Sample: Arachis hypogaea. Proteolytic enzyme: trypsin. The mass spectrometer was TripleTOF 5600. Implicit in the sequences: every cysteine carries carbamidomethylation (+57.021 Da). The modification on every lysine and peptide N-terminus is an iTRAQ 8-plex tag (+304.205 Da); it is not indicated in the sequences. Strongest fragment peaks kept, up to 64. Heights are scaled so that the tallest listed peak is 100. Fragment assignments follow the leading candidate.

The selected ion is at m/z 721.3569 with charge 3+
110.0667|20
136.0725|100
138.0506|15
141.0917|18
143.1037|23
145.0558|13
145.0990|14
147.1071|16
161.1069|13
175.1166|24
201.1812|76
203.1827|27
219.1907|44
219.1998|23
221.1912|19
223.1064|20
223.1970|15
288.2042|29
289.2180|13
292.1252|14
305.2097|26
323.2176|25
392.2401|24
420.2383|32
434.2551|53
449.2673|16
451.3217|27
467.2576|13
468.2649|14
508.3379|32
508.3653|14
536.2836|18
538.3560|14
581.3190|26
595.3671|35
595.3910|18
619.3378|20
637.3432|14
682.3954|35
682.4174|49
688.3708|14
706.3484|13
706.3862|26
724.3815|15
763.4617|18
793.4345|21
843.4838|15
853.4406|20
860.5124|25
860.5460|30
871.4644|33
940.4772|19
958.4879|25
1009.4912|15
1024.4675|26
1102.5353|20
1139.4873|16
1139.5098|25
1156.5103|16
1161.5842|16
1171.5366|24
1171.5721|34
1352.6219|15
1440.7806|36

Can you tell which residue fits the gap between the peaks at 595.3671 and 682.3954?
The gap is 87.0283, which matches serine (S), residue mass 87.0320.

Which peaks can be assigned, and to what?
451.3217 [y1] | 508.3379 [y2] | 595.3671 [y3] | 682.3954 [y4] | 392.2401 [b1] | 449.2673 [b2] | 637.3432 [b4] | 724.3815 [b5] | 958.4879 [b7] | 1102.5353 [b9] | 1352.6219 [b11] | 793.4345 [y5-NH3] | 619.3378 [b4-H2O] | 853.4406 [b6-H2O] | 940.4772 [b7-H2O] | 1171.5366 [b10-H2O] | 305.2097 [intact tag]

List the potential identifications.
SGSTSFSSGSYQSSGK
Estimated confidence: 99%